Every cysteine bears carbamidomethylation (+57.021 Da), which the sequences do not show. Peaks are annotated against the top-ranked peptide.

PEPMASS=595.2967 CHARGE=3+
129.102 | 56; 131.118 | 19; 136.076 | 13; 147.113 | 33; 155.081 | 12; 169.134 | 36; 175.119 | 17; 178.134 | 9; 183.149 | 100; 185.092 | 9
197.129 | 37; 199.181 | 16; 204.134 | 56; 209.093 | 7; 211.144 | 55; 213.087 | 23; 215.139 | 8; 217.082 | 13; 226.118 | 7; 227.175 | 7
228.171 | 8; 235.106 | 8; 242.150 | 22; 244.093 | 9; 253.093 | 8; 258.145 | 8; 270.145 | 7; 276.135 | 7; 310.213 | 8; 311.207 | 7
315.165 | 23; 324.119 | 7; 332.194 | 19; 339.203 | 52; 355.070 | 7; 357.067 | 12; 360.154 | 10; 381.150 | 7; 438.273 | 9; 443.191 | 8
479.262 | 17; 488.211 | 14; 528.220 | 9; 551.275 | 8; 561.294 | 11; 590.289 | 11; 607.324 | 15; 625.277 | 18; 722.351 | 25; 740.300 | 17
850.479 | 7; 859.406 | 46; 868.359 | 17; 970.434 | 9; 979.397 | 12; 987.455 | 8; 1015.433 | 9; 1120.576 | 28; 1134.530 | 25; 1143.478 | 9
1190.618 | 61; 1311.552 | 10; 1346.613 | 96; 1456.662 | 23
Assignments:
  183.149 int(PL-CO)
  1346.613 y11
  204.134 y2
  129.102 y1-H2O
  211.144 int(PL)
  339.203 int(PLQ)
  859.406 y7
  197.129 b2
  169.134 a2
  147.113 y1
  722.351 y6
  1134.530 y9
  1456.662 y12-H2O
  213.087 int(PD)
  315.165 y3-NH3
  242.150 int(LQ)
  332.194 y3
  625.277 y10 2+
  479.262 y4
  740.300 int(PDFQHD)
  607.324 y5
  488.211 int(QPDF)
  590.289 y5-NH3
  360.154 int(PDF)
  438.273 b4
  244.093 int(DQ)
  185.092 int(PD-CO)
  528.220 int(DFQH)
  970.434 y8-NH3
  310.213 b3
  253.093 int(HD)
  987.455 y8
  276.135 int(FQ)
  381.150 int(QHD)
  226.118 int(QP)
Peptide call: VPLQPDFQHDQFQGK
Posterior probability: 99%
Chemical formula: C81H118N22O24; Calculated monoisotopic mass: 1782.8689 Da; Error: -0.4 ppm; Explained intensity: 72%; Backbone bonds with an ion: 13 of 14; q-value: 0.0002; Neutral mass: 1782.868 Da; Residues the ladder does not order: V1-P2

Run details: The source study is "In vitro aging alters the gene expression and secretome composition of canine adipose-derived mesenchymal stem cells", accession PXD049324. Sample species: Canis lupus familiaris. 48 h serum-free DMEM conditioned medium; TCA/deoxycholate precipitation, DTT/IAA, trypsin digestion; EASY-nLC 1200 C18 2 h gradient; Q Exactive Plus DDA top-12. The sample: strain: adipose-derived mesenchymal stem cells; material: secretome (conditioned culture medium); health: healthy donor; medium: serum-free DMEM low glucose, 48 h; extract: TCA/deoxycholate protein precipitation, trypsin digest. Digestion of the proteins employed trypsin. Instrument: Q Exactive Plus.